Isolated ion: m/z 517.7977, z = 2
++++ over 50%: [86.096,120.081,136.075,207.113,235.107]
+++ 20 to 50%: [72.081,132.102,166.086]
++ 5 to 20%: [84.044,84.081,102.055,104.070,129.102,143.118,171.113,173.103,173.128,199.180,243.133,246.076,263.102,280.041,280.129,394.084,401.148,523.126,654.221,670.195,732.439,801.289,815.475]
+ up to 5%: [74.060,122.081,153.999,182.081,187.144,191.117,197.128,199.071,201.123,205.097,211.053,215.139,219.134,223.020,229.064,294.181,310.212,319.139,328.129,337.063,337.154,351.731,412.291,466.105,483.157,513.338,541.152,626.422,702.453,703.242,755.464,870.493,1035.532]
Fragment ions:
166.09 → y1 +F
280.13 → y2 +N
171.11 → b2 +VA
412.29 → b4 +KL
513.34 → b5 +T
626.42 → b6 +L
755.46 → b7 +E
263.10 → y2-NH3
143.12 → a2
72.08 → immonium V
74.06 → immonium T
84.04 → immonium E-H2O
84.08 → immonium K-NH3
86.10 → immonium L/I
102.06 → immonium E
120.08 → immonium F
Top hit: VAKLTLENF
Probability: 0.95
Other possibilities: none close
Modifications: none
Calculated monoisotopic mass: 1033.5808 Da
Precursor mass error: +0.0 ppm
Share of listed intensity explained: 38%
Backbone bonds with an ion: 6 of 8
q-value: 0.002

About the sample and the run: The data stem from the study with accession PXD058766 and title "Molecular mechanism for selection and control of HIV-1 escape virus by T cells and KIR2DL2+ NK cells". Species in the dataset: Homo sapiens and Human immunodeficiency virus 1. HLA class I-peptide complexes immunoprecipitated with W6/32 from infected cells, acid-eluted, RP-HPLC pre-fractionated into odd/even pools; nanoLC C18 60 min gradient, Q Exactive HF-X DDA, HCD. Sample details: strain: CD4.221-C*12:02; material: B lymphoblastoid cells; treatment: HIV-1 NL4-3 infection; genotype: virus wild type; time: 3 days post infection; extract: HLA class I peptides (W6/32 immunoprecipitation); fraction: odd fraction pool. Protease treatment was omitted before the peptides were measured.